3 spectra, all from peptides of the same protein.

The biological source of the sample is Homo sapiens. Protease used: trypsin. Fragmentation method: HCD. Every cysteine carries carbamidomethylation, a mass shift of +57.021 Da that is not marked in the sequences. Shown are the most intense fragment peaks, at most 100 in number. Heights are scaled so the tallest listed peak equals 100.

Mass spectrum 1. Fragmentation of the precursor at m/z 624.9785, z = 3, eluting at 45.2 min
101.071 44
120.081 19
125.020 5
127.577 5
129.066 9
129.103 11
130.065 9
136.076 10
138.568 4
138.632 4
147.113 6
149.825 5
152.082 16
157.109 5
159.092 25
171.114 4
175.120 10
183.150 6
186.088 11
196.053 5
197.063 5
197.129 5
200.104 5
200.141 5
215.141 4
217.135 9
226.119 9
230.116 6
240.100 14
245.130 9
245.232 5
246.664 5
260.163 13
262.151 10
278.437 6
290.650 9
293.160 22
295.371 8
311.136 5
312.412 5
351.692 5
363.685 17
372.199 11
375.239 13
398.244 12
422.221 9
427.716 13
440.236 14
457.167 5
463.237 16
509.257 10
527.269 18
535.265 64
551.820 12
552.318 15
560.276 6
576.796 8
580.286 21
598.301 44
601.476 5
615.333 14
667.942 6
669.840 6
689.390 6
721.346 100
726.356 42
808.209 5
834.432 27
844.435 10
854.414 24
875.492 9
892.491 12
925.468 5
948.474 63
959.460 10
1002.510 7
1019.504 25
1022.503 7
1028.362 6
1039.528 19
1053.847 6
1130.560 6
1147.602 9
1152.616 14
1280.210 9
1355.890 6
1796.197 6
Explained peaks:
- 175.120: y_1 +R
- 262.151: y_2 +S
- 375.239: y_3 +L
- 535.265: y_4 +C
- 721.346: y_5 +W
- 834.432: y_6 +L
- 948.474: y_7 +N
- 1019.504: y_8 +A
- 293.160: b_2 +[Acetyl]-HL
- 440.236: b_3 +F
- 527.269: b_4 +S
- 598.301: b_5 +A
- 726.356: b_6 +Q
- 363.685: b_6(2+)
- 854.414: b_7 +Q
- 427.716: b_7(2+)
- 925.468: b_8 +A
- 463.237: b_8(2+)
- 576.796: b_10(2+) +NL
- 669.840: b_11(2+) +W
- 157.109: y_1-H2O
- 1130.560: y_9-NH3
- 422.221: b_3-H2O
- 509.257: b_4-H2O
- 580.286: b_5-H2O
- 290.650: b_5-H2O(2+)
- 152.082: a_1
- 186.088: AN internal
- 200.104: AQ internal
- 101.071: immonium Q
- 120.081: immonium F
- 159.092: immonium W
Candidate sequences:
  [Acetyl]-HLFSAQQANLWCLSR [high, 99%]

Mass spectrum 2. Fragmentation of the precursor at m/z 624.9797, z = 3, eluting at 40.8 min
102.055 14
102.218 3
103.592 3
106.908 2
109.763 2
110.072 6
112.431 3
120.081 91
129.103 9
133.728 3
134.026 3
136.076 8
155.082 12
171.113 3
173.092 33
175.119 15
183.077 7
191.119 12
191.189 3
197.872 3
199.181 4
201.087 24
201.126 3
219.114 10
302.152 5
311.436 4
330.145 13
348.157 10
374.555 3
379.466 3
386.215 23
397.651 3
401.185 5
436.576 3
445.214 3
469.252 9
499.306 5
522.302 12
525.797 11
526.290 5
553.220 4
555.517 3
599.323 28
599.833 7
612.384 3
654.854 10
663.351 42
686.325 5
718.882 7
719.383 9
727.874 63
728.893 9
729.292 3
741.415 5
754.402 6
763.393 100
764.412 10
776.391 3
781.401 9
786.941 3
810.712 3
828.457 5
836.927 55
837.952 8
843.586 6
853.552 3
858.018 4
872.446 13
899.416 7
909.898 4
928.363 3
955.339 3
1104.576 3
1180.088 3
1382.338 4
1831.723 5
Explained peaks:
- 175.119: y_1 +R
- 522.302: y_4 +YAI
- 469.252: y_8(2+)
- 599.323: y_10(2+) +FL
- 663.351: y_11(2+) +Q
- 727.874: y_12(2+) +E
- 763.393: y_13(2+) +A
- 836.927: y_14(2+) +F
- 872.446: y_15(2+) +A
- 201.087: b_2 +EA
- 348.157: b_3 +F
- 183.077: b_2-H2O
- 330.145: b_3-H2O
- 401.185: b_4-H2O
- 102.055: a_1
- 173.092: a_2
- 191.119: AF-CO internal
- 219.114: AF internal
- 120.081: immonium F
- 136.076: immonium Y
Candidate sequences:
  EAFAEQFLRGSDYAIR [high, 99%]

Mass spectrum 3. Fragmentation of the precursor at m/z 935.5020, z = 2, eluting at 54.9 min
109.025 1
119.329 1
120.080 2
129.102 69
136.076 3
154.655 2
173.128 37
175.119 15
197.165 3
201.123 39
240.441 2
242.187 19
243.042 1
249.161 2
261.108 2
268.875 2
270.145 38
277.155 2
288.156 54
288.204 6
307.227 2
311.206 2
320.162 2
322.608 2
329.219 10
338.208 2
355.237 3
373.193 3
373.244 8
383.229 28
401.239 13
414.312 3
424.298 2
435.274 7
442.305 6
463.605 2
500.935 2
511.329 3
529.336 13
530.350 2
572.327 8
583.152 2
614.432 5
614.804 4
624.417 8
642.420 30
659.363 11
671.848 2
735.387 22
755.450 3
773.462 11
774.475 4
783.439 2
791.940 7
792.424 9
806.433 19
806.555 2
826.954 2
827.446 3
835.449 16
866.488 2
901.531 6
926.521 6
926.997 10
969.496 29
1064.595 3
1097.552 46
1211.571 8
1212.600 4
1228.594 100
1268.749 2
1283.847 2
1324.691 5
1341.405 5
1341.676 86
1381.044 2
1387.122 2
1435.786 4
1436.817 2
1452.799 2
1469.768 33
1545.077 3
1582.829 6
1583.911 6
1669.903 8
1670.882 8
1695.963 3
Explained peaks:
- 175.119: y_1 +R
- 288.204: y_2 +I
- 435.274: y_3 +F
- 572.327: y_4 +H
- 659.363: y_5 +S
- 806.433: y_6 +F
- 969.496: y_7 +Y
- 1097.552: y_8 +Q
- 1228.594: y_9 +M
- 614.804: y_9(2+)
- 1341.676: y_10 +I
- 1469.768: y_11 +K
- 735.387: y_11(2+)
- 791.940: y_12(2+) +L
- 1669.903: y_13 +S
- 835.449: y_13(2+)
- 201.123: b_2 +SL
- 288.156: b_3 +S
- 401.239: b_4 +L
- 529.336: b_5 +K
- 642.420: b_6 +I
- 773.462: b_7 +M
- 901.531: b_8 +Q
- 1064.595: b_9 +Y
- 1582.829: b_13
- 1211.571: y_9-NH3
- 270.145: b_3-H2O
- 383.229: b_4-H2O
- 511.329: b_5-H2O
- 624.417: b_6-H2O
- 755.450: b_7-H2O
- 173.128: a_2
- 373.244: a_4
- 926.997: parent-NH3(2+)
- 242.187: LK internal
- 311.206: SLK-H2O internal
- 329.219: SLK internal
- 373.193: IMQ internal
- 442.305: LSLK internal
- 120.080: immonium F
- 136.076: immonium Y
Candidate sequences:
  SLSLKIMQYFSHFIR [high, 99%]

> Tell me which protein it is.
Thyroglobulin (TG, P01266).